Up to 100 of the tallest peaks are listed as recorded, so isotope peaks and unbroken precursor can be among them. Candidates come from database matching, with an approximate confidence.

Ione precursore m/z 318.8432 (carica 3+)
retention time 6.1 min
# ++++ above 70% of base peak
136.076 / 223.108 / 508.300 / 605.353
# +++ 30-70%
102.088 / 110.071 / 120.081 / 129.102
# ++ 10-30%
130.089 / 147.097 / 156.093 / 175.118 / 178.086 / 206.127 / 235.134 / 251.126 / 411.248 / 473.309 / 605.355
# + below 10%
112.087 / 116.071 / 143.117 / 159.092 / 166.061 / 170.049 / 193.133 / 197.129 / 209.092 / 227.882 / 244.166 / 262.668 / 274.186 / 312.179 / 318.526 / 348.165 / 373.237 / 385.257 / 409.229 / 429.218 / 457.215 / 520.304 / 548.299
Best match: SYVPPHVR
Confidence: very likely
Molecular formula: C44H67N13O11
Monoisotopic mass: 953.5083 Da
Error: -0.6 ppm
Intensity explained: 54%
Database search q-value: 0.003
Labelled peaks: 508.300 -> y4; 136.076 -> immonium Y; 223.108 -> a2; 605.353 -> y5; 110.071 -> immonium H; 175.118 -> y1; 411.248 -> y3; 206.127 -> y3++; 274.186 -> y2; 197.129 -> internal-VP; 429.218 -> b4-H2O; 112.087 -> immonium R-NH3

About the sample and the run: Proteins were cut into peptides with trypsin.